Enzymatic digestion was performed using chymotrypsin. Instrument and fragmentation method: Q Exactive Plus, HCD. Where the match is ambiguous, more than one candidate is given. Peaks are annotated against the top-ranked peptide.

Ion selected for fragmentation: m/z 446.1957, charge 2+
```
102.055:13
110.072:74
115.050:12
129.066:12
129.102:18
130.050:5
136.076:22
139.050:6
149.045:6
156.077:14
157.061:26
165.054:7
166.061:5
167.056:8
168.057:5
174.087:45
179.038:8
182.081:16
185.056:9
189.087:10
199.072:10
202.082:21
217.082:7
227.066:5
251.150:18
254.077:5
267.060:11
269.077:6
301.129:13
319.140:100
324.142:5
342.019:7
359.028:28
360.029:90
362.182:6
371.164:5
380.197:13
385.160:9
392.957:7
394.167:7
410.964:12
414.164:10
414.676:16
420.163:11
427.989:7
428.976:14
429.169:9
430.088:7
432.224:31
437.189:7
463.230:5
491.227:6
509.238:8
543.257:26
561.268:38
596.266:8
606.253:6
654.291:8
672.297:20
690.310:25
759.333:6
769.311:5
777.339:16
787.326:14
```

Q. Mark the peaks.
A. 182.081: y1 | 319.140: y2 | 432.224: y3 | 561.268: y4 | 690.310: y5 | 777.339: y6 | 202.082: b2 | 301.129: y2-H2O | 543.257: y4-H2O | 672.297: y5-H2O | 759.333: y6-H2O | 185.056: b2-NH3 | 174.087: a2 | 437.189: parent-H2O^2 | 189.087: internal-SE-CO | 199.072: internal-SE-H2O | 217.082: internal-SE | 251.150: internal-IH | 509.238: internal-EEIH | 102.055: immonium E | 110.072: immonium H | 136.076: immonium Y

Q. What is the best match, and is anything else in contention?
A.
1. NSEEIHY: 99%